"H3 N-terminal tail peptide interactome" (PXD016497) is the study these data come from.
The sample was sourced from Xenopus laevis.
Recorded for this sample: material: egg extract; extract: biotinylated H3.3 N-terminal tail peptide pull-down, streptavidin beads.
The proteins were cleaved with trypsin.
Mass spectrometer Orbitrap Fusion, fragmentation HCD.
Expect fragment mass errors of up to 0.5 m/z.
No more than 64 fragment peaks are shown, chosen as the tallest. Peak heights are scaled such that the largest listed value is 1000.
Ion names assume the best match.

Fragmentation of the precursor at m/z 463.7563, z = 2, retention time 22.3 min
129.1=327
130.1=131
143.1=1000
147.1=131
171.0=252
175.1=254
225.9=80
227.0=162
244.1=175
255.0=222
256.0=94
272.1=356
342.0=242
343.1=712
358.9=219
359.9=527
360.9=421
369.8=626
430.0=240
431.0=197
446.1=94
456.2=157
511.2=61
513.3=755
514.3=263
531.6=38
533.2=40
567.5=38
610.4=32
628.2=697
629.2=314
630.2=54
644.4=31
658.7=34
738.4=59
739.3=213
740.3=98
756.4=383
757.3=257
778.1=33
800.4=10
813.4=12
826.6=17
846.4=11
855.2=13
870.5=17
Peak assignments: 175.1 (y_1), 272.1 (y_2), 343.1 (y_3), 456.2 (y_4), 513.3 (y_5), 628.2 (y_6), 756.4 (y_7), 171.0 (b_2), 255.0 (y_2-NH3), 738.4 (y_7-H2O), 739.3 (y_7-NH3), 143.1 (a_2), 514.3 (y_5 isotope), 629.2 (y_6 isotope), 740.3 (y_7-NH3 isotope)
Peptide: GLQDGLAPR [50%]; else GLQDGIAPR [50%]
Mass alone cannot separate the I and L versions.